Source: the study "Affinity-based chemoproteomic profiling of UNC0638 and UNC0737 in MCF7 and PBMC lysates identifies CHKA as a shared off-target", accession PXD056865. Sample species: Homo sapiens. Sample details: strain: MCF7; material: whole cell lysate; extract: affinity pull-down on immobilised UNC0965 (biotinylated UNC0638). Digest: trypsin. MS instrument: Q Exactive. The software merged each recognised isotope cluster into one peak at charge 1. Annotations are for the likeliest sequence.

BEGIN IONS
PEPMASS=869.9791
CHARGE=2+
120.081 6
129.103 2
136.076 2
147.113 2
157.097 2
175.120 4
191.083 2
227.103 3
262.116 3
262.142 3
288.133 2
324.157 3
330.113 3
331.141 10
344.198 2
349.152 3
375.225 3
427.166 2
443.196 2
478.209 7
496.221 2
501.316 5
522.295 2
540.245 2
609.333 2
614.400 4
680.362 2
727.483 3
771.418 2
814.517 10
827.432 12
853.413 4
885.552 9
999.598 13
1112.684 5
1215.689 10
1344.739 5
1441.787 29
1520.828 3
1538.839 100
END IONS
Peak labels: y1 +R (175.120), y5 (501.316), y6 +L (614.400), y7 +L (727.483), y8 +S (814.517), y9 +A (885.552), y10 +N (999.598), y11 +L (1112.684), y12 +C (1215.689), y13 +E (1344.739), y14 +P (1441.787), y15 +P (1538.839), y15-18 (1520.828), int. GV-28 (129.103), int. GV (157.097), int. PE (227.103), int. PPE (324.157), int. PEC (330.113), int. PPEC (427.166), int. PECL (443.196)
Call: LSPPECLNASLLGGVLR
Assignment confidence: 99%
PTMs: none | Calculated monoisotopic mass: 1737.9447 Da | Precursor mass error: -0.6 ppm | Share of listed intensity explained: 75% | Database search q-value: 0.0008 | Precursor neutral mass: 1737.944 Da | Residues whose order the peaks leave open: L1-S2, G13-L16